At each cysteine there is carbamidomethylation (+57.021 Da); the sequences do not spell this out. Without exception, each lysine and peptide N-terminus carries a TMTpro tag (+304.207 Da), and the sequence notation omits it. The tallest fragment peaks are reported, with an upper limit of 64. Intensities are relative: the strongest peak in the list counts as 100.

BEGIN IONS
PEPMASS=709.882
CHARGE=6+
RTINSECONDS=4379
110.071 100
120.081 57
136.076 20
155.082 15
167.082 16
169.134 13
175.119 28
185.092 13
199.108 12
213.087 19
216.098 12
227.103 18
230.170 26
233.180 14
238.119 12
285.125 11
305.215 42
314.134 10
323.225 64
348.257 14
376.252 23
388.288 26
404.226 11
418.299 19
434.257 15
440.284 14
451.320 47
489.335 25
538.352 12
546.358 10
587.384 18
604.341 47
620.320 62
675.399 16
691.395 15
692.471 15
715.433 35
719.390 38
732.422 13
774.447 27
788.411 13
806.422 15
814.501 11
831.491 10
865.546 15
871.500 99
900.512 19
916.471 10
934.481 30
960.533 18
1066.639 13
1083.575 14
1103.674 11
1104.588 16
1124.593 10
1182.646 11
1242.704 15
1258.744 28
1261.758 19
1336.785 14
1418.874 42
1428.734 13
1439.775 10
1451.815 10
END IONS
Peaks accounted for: 175.119 is y1, 404.226 is y3, 604.341 is y5, 774.447 is y7, 871.500 is y8, 434.257 is b1, 620.320 is b3, 719.390 is b4, 806.422 is b5, 934.481 is b6, 1104.588 is b8, 788.411 is b5-18, 916.471 is b6-18, 691.395 is a4, 314.134 is internal PES, 587.384 is internal PGK, 900.512 is internal PESPGK, 305.215 is tag ion
Candidate peptides:
- EEGVSQLGLGTPSAPESPGKPVSGVQGNDPGISLTQR 90%
Elemental formula: C170[13C]14H303N47[15N]4O63; Bonds covered: 11 of 36; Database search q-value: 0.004; Source protein: Tankyrase 1 binding protein 1 (Tnks1bp1, D3ZF26); Organism: Rattus norvegicus; Observed mass: 4253.248 Da

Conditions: Species: Rattus norvegicus. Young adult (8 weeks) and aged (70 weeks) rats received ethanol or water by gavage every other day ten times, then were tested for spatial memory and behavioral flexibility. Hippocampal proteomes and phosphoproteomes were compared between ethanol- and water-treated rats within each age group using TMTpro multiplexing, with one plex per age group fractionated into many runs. Recorded for this sample: material: hippocampus; time: aged (70 weeks old at start); tmt mix: ethanol gavage and water gavage rats; fraction: 21. Protein digestion was performed with trypsin. Recorded on Q Exactive HF.